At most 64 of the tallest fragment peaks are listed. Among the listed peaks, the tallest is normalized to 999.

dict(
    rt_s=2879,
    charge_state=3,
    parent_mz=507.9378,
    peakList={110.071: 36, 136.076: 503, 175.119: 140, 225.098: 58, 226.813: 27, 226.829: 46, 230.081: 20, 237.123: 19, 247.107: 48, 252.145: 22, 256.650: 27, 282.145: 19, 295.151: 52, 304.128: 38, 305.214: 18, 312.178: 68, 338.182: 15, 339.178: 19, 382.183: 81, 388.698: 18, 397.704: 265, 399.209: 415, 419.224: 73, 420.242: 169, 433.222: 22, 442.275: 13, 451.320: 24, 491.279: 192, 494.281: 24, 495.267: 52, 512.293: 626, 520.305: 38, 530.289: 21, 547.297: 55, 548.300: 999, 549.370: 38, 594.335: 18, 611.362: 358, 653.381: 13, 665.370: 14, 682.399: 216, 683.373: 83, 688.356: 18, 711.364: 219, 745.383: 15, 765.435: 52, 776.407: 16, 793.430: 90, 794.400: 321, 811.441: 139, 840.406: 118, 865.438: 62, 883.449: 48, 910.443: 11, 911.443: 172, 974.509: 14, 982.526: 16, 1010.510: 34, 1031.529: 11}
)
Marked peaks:
ion	m/z
y1 +R	175.119
y2 +H	312.178
y3 +S	399.209
y4 +I	512.293
y4(2+)	256.650
y5 +V	611.362
y6 +A	682.399
y7 +T[Formyl]	811.441
y8 +Y	974.509
y9 +G	1031.529
b1 +[TMTpro]-D	420.242
b2 +A	491.279
b3 +G	548.300
b4 +Y	711.364
b5 +T[Formyl]	840.406
b6 +A	911.443
b7 +V	1010.510
y2-NH3	295.151
y3-NH3	382.183
y4-H2O	494.281
y4-NH3	495.267
y5-NH3	594.335
y6-NH3	665.370
y7-H2O	793.430
b3-H2O	530.289
a3	520.305
a4	683.373
a6	883.449
internal SH	225.098
internal ISH	338.182
imm. H	110.071
imm. Y	136.076
tag ion	305.214
Best hit: [TMTpro]-DAGYT[Formyl]AVISHR
How sure: 90%
Mods: a TMTpro tag on the N-terminus and formylation on T5
Mass error: +0.5 ppm
Explained intensity: 80%
Backbone bonds with an ion: 10 of 10
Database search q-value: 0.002

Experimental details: Digestion protease: trypsin. Spectra from Orbitrap Fusion Lumos.